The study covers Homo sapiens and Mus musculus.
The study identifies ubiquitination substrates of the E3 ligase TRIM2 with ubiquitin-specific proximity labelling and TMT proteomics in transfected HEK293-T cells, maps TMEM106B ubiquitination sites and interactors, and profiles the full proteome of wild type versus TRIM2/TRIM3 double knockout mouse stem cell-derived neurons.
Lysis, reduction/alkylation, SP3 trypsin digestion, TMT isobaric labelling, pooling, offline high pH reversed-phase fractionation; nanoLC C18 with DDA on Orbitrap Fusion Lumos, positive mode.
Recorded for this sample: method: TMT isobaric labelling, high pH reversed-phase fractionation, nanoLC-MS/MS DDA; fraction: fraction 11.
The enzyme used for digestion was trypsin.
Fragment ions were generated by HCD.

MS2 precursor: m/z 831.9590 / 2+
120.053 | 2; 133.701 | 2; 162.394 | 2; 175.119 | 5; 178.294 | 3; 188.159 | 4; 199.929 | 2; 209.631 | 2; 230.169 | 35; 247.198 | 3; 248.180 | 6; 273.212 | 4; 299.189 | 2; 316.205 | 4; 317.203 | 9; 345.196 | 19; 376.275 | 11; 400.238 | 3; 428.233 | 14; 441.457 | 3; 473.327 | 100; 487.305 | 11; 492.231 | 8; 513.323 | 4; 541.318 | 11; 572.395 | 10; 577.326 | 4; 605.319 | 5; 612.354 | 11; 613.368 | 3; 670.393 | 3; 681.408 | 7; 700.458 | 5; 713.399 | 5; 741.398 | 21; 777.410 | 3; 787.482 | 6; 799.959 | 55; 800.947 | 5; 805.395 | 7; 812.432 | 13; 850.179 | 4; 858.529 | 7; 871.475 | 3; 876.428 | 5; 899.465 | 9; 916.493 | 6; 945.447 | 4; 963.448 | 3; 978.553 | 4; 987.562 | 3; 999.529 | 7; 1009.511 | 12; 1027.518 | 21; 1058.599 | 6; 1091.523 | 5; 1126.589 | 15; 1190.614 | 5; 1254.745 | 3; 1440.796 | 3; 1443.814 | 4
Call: (tmt)-DM(ox)IAEASQVPK(tmt), 0.99
Mods: a TMT 6/10/11-plex tag on the N-terminus, oxidation on M2 and a TMT 6/10/11-plex tag on K11; Molecular formula: C66[13C]8H125N15[15N]2O23S; Share of listed intensity explained: 75%; Cleavages seen: 10 of 10; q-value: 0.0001; Protein match: Large ribosomal subunit protein mL62 (Mrpl58, Q8R035); Location: 156-166; Organism: Mus musculus; Order not shown by the fragments: none
Peaks accounted for: {"230.169": "cleaved tag", "317.203": "a1", "345.196": "b1", "376.275": "y1", "428.233": "b2-64", "473.327": "y2", "492.231": "b2", "541.318": "b3-64", "572.395": "y3", "577.326": "a3", "605.319": "b3", "612.354": "b4-64", "700.458": "y4", "741.398": "b5-64", "787.482": "y5", "799.959": "parent-64(2+)", "805.395": "b5", "812.432": "b6-64", "858.529": "y6", "876.428": "b6", "899.465": "b7-64", "945.447": "b7-18", "963.448": "b7", "987.562": "y7", "1027.518": "b8-64", "1058.599": "y8", "1091.523": "b8", "1126.589": "b9-64"}